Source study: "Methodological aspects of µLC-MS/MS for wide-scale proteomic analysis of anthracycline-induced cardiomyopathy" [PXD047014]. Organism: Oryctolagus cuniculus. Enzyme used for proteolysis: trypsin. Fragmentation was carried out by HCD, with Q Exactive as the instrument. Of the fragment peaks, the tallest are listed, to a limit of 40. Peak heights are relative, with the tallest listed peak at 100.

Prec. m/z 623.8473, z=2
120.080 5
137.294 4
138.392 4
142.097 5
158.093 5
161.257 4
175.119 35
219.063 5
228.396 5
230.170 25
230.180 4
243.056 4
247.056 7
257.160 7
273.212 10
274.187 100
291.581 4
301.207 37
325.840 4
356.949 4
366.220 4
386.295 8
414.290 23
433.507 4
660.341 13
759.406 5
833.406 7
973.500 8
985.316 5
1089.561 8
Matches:
1. [TMT6plex]-ALPC[Methylthio]VVDVR, 0.99
Share of listed intensity explained: 81% | Backbone bonds with an ion: 6 of 8 | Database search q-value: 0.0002 | Protein match: Hydroxysteroid dehydrogenase-like protein 2 (HSDL2, G1TCE9) | Protein positions: 68-76 | Taxon: Oryctolagus cuniculus | Precursor neutral mass: 1245.680 Da
Interpreted peaks:
y1 175.119
y2 274.187
y7 833.406
b1 301.207
b2 414.290
b4 660.341
b5 759.406
b7 973.500
y1-17 158.093
y2-17 257.160
a1 273.212
a2 386.295
int PC[Methylthio]-28 219.063
int PC[Methylthio] 247.056
cleaved tag 230.170